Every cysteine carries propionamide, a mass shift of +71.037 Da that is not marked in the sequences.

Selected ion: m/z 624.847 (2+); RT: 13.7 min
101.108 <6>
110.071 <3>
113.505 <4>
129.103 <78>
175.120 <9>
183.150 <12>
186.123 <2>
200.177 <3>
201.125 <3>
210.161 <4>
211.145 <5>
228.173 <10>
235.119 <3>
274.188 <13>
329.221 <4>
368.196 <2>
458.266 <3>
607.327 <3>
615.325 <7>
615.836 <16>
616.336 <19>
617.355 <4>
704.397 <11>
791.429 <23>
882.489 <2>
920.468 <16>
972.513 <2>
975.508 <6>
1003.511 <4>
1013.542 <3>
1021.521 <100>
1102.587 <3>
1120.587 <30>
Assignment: KVTESSTLEVR, 0.99
Modified residues: none
Formula: C52H93N15O20
Monoisotopic mass: 1247.6721 Da
Matched intensity: 71%
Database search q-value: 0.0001
From protein: Transcription-repair-coupling factor (mfd, A0A1M6CV86)
Neutral mass: 1247.679 Da
Order not shown by the fragments: T7-E9
Fragment assignments: 175.120 is y1; 274.188 is y2; 617.355 is y5; 704.397 is y6; 791.429 is y7; 920.468 is y8; 1021.521 is y9; 1120.587 is y10; 228.173 is b2; 329.221 is b3; 458.266 is b4; 975.508 is b9; 1003.511 is y9-H2O; 1102.587 is y10-H2O; 210.161 is b2-H2O; 211.145 is b2-NH3; 101.108 is a1; 200.177 is a2; 615.836 is prec-H2O 2+; 616.336 is prec-NH3 2+; 201.125 is internal VT

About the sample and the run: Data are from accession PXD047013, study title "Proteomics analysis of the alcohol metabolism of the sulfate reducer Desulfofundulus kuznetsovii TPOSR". The biological material was derived from Desulfofundulus sp. TPOSR. The protein sample was treated with trypsin for digestion. For these measurements the instrument was Orbitrap Exploris 480 and fragmentation was done by HCD.